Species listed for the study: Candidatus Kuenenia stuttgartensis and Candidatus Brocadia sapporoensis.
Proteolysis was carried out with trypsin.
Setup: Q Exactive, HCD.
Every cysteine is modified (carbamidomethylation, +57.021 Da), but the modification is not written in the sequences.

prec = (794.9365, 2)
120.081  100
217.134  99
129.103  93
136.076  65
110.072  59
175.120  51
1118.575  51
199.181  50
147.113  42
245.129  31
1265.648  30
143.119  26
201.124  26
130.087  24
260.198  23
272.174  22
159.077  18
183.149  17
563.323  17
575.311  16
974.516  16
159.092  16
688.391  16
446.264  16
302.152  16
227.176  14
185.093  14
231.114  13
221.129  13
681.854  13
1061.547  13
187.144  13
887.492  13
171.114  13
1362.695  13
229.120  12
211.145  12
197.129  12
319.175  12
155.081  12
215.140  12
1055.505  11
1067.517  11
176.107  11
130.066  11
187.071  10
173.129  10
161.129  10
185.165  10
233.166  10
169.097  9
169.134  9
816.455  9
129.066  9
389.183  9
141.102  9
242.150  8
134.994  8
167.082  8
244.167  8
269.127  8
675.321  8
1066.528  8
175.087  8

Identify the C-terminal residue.
Lysine, symbol K.

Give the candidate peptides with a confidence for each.
LLPFGSSAQIEGEIK
Certainty: 0.99

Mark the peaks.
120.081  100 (imm. F)
217.134  99 (unassigned)
129.103  93 (y1-H2O)
136.076  65 (unassigned)
110.072  59 (unassigned)
175.120  51 (unassigned)
1118.575  51 (y11)
199.181  50 (a2)
147.113  42 (y1)
245.129  31 (unassigned)
1265.648  30 (y12)
143.119  26 (unassigned)
201.124  26 (unassigned)
130.087  24 (y1-NH3)
260.198  23 (y2)
272.174  22 (unassigned)
159.077  18 (unassigned)
183.149  17 (unassigned)
563.323  17 (unassigned)
575.311  16 (y5)
974.516  16 (y9)
159.092  16 (unassigned)
688.391  16 (y6)
446.264  16 (y4)
302.152  16 (int. PFG)
227.176  14 (b2)
185.093  14 (unassigned)
231.114  13 (unassigned)
221.129  13 (unassigned)
681.854  13 (y13^2)
1061.547  13 (y10)
187.144  13 (unassigned)
887.492  13 (y8)
171.114  13 (unassigned)
1362.695  13 (y13)
229.120  12 (unassigned)
211.145  12 (unassigned)
197.129  12 (unassigned)
319.175  12 (unassigned)
155.081  12 (unassigned)
215.140  12 (unassigned)
1055.505  11 (unassigned)
1067.517  11 (unassigned)
176.107  11 (unassigned)
130.066  11 (unassigned)
187.071  10 (unassigned)
173.129  10 (unassigned)
161.129  10 (unassigned)
185.165  10 (unassigned)
233.166  10 (unassigned)
169.097  9 (unassigned)
169.134  9 (unassigned)
816.455  9 (y7)
129.066  9 (unassigned)
389.183  9 (int. PFGS)
141.102  9 (unassigned)
242.150  8 (unassigned)
134.994  8 (unassigned)
167.082  8 (unassigned)
244.167  8 (unassigned)
269.127  8 (unassigned)
675.321  8 (unassigned)
1066.528  8 (unassigned)
175.087  8 (unassigned)

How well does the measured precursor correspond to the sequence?
The mass error is +4.8 ppm, as the calculated m/z is 794.9327.

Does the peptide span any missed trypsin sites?
The peptide contains none.

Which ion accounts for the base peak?
m/z 120.081, ion imm. F, the immonium ion of phenylalanine.